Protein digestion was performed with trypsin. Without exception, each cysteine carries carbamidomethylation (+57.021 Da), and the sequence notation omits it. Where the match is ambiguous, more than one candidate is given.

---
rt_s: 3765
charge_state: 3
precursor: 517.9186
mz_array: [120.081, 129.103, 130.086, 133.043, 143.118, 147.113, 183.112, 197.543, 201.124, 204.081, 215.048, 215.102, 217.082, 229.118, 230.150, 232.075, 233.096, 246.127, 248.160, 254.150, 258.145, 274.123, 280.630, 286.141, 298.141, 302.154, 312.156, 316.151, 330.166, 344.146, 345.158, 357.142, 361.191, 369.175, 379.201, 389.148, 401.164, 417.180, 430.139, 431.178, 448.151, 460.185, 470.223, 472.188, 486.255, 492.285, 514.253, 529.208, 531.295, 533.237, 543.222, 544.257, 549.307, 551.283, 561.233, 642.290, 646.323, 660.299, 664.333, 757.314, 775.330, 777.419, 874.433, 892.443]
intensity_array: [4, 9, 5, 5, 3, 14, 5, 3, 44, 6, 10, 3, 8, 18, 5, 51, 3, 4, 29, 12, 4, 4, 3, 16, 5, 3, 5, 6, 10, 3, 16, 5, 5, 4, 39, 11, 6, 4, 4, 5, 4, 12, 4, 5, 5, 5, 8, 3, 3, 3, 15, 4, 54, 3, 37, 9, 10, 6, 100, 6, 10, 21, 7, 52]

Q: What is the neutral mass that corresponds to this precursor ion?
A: The m/z less the proton mass (1.00728), all multiplied by 3, is 1550.734 Da.

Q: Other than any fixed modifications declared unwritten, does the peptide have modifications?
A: Negative.

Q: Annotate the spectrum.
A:
- 129.10: y1-18
- 130.09: y1-17
- 133.04: Imm-C(cam)
- 147.11: y1
- 183.11: int TV-18
- 201.12: int TV
- 204.08: a2
- 215.10: int VD
- 217.08: int DT
- 229.12: int ID
- 230.15: y2-18
- 232.08: b2
- 233.10: int MT
- 246.13: int CI-28
- 248.16: y2
- 274.12: int CI
- 286.14: int IDG
- 298.14: int DTV-18
- 302.15: int GIM
- 312.16: int IDT-18
- 316.15: int DTV
- 330.17: int IDT
- 344.15: int DID
- 345.16: b3
- 361.19: y3-18
- 379.20: y3
- 389.15: int CID
- 401.16: int DIDG
- 417.18: int DGIM
- 431.18: int DTVD
- 460.19: b4
- 492.29: y4
- 531.30: y5-18
- 533.24: a5
- 543.22: b5-18
- 549.31: y5
- 561.23: b5
- 642.29: b6-18
- 646.32: y6-18
- 660.30: b6
- 664.33: y6
- 757.31: b7-18
- 775.33: b7
- 777.42: y7
- 874.43: y8-18
- 892.44: y8

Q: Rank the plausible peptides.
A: {"ACIDTVDIDGIMTK": "99%"}

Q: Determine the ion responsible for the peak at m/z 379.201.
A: The m/z 379.201 peak is y3, meaning the last 3 residues (MTK), charge 1+.